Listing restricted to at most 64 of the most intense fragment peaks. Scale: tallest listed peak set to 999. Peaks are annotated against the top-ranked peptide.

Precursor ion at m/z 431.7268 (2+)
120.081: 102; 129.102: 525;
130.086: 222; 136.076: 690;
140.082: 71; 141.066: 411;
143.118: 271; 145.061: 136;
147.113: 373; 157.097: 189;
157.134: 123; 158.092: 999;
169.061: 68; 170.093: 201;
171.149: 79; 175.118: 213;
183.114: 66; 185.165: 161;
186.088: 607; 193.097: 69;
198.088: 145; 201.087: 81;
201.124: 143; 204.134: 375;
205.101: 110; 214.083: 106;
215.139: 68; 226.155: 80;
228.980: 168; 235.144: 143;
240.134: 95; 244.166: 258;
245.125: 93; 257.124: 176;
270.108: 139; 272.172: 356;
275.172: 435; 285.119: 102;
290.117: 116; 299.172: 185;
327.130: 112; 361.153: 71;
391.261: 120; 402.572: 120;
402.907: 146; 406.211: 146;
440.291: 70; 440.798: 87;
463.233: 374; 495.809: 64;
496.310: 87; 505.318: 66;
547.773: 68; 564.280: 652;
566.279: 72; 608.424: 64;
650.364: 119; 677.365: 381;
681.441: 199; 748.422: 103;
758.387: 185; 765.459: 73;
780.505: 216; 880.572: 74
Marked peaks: 147.113: y1, 204.134: y2, 275.172: y3, 406.211: y4, 463.233: y5, 564.280: y6, 677.365: y7, 186.088: b2, 299.172: b3, 129.102: y1-H2O, 130.086: y1-NH3, 169.061: b2-NH3, 158.092: a2, 290.117: internal TGM, 361.153: internal TGMA
Match: NALTGMAGK (confidence 99%)
Elemental formula: C35H63N11O12S
Observed mass: 861.439 Da

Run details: Recorded for this sample: organism: Metallosphaera javensis; material: whole cells; treatment: none (host monoculture). Proteins were proteolysed with trypsin. Acquisition: HCD on Orbitrap Exploris 480.